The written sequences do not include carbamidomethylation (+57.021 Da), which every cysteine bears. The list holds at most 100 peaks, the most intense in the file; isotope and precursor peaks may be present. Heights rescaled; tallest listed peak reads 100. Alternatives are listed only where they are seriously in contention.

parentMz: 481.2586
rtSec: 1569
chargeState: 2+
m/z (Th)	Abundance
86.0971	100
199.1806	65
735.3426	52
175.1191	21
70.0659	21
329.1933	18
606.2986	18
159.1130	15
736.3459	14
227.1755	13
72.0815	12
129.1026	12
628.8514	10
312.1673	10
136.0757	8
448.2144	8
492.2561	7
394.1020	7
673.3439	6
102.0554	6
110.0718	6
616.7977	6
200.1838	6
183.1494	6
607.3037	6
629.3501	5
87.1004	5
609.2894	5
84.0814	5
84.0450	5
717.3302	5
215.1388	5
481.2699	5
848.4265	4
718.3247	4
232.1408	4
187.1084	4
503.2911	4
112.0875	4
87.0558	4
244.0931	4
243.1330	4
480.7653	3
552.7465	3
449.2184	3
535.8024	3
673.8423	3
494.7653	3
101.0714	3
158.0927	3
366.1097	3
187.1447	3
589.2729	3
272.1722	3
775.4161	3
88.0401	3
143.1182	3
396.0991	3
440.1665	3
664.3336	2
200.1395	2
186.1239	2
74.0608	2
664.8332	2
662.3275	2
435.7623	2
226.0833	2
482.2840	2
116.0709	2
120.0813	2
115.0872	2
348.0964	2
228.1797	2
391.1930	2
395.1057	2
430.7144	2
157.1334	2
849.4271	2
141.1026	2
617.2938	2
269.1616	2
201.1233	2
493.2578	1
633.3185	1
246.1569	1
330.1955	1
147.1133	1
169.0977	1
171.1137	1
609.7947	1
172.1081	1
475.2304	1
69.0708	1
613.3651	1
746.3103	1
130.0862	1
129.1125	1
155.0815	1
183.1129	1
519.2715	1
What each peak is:
imm(P) 70.0659
imm(E-H2O) 84.0450
imm(L/I) 86.0971
imm(N) 87.0558
imm(L/I) iso1 87.1004
imm(E) 102.0554
imm(R-NH3) 112.0875
imm(R) 129.1125
imm(Y) 136.0757
internal-PG 155.0815
y1-NH3 158.0927
y1 175.1191
a2 199.1806
a2 iso1 200.1838
internal-IE-CO 215.1388
internal-EN-H2O 226.0833
b2 227.1755
b2 iso1 228.1797
y2 232.1408
internal-IE 243.1330
internal-EN 244.0931
y3-NH3 312.1673
y3 329.1933
y3 iso1 330.1955
y4-NH3 475.2304
y4 492.2561
y4 iso1 493.2578
y5-NH3 589.2729
y5 606.2986
y5 iso1 607.3037
b5 633.3185
y6-H2O 717.3302
y6 735.3426
y6 iso1 736.3459
y7 848.4265
y7 iso1 849.4271
Possible identities:
  LIENYPGR | 0.99
Chemical formula: C43H68N12O13 | Theoretical neutral mass: 960.5029 Da | Error: -0.2 ppm | Cleavages seen: 7 of 7 | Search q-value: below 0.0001 | Protein match: Haloacid dehalogenase (FRAAL6699, Q0RB66) | Position in protein: 116-123

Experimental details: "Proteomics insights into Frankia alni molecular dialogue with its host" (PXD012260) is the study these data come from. The biological source of the sample is Frankia alni ACN14a. Recorded for this sample: strain: ACN14a. The enzyme used for digestion was trypsin. Spectrometer: Q Exactive.